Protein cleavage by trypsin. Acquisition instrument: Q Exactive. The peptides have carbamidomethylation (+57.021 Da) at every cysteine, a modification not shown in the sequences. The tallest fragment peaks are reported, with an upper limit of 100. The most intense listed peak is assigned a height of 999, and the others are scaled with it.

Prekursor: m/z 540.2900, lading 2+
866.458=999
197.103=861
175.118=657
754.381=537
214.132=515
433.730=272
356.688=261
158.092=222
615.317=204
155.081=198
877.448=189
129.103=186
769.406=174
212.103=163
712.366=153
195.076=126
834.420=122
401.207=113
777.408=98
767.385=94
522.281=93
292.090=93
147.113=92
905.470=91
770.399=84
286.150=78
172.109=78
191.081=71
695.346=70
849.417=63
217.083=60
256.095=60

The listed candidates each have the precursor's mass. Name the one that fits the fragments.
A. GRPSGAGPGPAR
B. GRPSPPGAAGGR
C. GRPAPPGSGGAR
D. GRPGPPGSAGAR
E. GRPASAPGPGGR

D = GRPGPPGSAGAR. Matched b and y ions per candidate: 7 for A, 6 for B, 8 for C, 11 for D and 6 for E.

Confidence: 99%
Identified fragments:
* 175.118 = y1
* 615.317 = y7
* 712.366 = y8
* 356.688 = y8++
* 769.406 = y9
* 866.458 = y10
* 433.730 = y10++
* 214.132 = b2
* 777.408 = b9
* 834.420 = b10
* 905.470 = b11
* 158.092 = y1-NH3
* 286.150 = y3-NH3
* 695.346 = y8-NH3
* 849.417 = y10-NH3
* 197.103 = b2-NH3
* 155.081 = int PG